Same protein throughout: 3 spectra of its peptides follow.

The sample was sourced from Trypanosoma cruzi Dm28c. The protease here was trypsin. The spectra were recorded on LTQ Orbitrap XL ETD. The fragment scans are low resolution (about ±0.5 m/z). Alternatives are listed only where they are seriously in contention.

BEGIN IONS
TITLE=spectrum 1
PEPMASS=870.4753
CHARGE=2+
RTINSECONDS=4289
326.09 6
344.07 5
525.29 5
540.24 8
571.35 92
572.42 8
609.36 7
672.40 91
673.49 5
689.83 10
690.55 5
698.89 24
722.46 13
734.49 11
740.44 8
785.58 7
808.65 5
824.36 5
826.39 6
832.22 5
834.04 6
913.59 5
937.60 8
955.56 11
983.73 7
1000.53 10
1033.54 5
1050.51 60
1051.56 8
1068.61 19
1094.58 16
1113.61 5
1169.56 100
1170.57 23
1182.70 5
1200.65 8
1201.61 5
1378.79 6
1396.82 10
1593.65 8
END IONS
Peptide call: (ac)-TEAPVSLQSLTPLDVK (prob. 0.98)
What each peak is: 326.09 b3-H2O, 344.07 b3, 540.24 b5, 571.35 y5, 572.42 y5 isotope, 609.36 b6-H2O, 672.40 y6, 673.49 y6 isotope, 689.83 y13-H2O++, 698.89 y13++, 722.46 b7-H2O, 734.49 y14++, 740.44 b7, 785.58 y7, 937.60 b9-H2O, 955.56 b9, 1000.53 y9, 1050.51 b10-H2O, 1068.61 b10, 1113.61 y10, 1169.56 b11, 1170.57 b11 isotope, 1182.70 y11-H2O, 1200.65 y11, 1201.61 y11 isotope, 1378.79 y13-H2O, 1396.82 y13

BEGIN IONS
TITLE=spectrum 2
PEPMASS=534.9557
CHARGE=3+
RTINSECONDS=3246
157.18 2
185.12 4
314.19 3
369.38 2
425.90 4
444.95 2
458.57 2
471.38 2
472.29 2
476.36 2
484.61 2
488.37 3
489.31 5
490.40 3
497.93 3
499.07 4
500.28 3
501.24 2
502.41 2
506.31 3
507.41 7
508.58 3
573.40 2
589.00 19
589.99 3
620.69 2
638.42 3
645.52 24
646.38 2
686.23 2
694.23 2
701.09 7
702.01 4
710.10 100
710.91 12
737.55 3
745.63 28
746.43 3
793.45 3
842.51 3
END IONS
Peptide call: LAELYYIVGDYKR (prob. 0.99)
What each peak is: 185.12 b2, 314.19 b3, 369.38 y6++, 425.90 y7++, 507.41 y8++, 589.00 y9++, 638.42 y5, 645.52 y10++, 710.10 y11++, 737.55 y6, 745.63 y12++

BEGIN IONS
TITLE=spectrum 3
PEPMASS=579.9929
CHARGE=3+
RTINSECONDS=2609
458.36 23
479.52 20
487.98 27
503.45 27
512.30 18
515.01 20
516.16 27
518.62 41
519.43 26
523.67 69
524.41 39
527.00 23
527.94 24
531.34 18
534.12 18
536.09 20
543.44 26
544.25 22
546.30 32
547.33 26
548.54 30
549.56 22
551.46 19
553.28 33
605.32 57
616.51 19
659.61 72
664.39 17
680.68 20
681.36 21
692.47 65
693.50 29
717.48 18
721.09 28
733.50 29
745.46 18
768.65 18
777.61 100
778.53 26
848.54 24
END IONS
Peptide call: AILKEHPTDQFAVLR (prob. 0.99)
What each peak is: 458.36 y4, 503.45 b9++, 518.62 y13+++, 523.67 y9++, 605.32 y5, 692.47 b6, 693.50 b6 isotope, 721.09 y12++, 733.50 y6, 777.61 y13++, 848.54 y7

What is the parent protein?
ER membrane protein complex subunit 2 (TCDM_08220, V5B876).

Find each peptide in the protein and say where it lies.
TEAPVSLQSLTPLDVK (2-17), AILKEHPTDQFAVLR (123-137), LAELYYIVGDYKR (220-232).

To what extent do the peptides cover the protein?
14% coverage, from 44 of 315 residues.